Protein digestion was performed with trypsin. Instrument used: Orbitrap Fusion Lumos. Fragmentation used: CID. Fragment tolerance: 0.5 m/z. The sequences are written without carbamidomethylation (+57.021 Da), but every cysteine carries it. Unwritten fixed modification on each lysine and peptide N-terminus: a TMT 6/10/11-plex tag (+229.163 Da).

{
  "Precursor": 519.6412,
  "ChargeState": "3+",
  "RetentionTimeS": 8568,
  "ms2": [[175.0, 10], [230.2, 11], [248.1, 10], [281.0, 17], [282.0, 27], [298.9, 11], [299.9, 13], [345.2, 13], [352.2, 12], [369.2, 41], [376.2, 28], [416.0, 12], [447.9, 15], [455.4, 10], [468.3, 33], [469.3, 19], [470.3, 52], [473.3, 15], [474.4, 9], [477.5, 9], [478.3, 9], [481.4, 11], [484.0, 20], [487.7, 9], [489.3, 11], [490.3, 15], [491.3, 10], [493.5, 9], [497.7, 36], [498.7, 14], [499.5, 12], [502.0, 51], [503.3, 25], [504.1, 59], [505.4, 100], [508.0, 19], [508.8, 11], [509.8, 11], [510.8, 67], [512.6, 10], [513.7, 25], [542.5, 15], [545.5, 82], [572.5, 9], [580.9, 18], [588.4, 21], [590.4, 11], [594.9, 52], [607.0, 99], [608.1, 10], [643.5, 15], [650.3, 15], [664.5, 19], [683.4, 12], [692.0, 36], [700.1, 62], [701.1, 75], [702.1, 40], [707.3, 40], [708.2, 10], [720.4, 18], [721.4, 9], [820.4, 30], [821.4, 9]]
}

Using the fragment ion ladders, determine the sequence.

Since the precursor at m/z 519.6412 has charge 3+, its neutral mass is 1555.902 Da.

Take water plus a proton (19.018) as the start and read the y series from the C-terminus:
y1 175.0: +156.0 = R
y3 369.2: +194.2 = a gap that may be G + H, or P + P (this step gives no order)
y4 468.3: +99.1 = V
Beyond the last y ion, up to the whole peptide (MH+): 1088.6 = a gap, not read here

b series (read from the N-terminus; start 1.007, a proton):
b1 345.2: +344.2 = D with the terminal +229.16
b3 503.3: +158.1 = a gap that may be A + S, or G + T (this step gives no order)
b4 650.3: +147.0 = F
b5 707.3: +57.0 = G
b6 820.4: +113.1 = L/I

The complement of y 468.3 lies 269.2 from b 820.4: a gap that may be L/I + R (this step gives no order)

From these steps alone: D[158.1 Da]FGL[269.2 Da]V[194.2 Da]R. Read L as L or I.

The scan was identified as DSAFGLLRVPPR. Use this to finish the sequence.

158.1 = SA (calculated 158.069)
269.2 = LR (calculated 269.185)
194.2 = PP (calculated 194.106)
The peptide's calculated mass is 1555.904 Da.

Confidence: high
Labelled peaks: {"175.0": "y1+", "345.2": "b1+", "369.2": "y3+", "468.3": "y4+", "503.3": "b3+", "513.7": "prec-H2O+++", "545.5": "b8++", "594.9": "b9++", "607.0": "y11++", "643.5": "b10++", "650.3": "b4+", "692.0": "b11++", "707.3": "b5+", "708.2": "b5+ 13C", "820.4": "b6+", "821.4": "b6+ 13C"}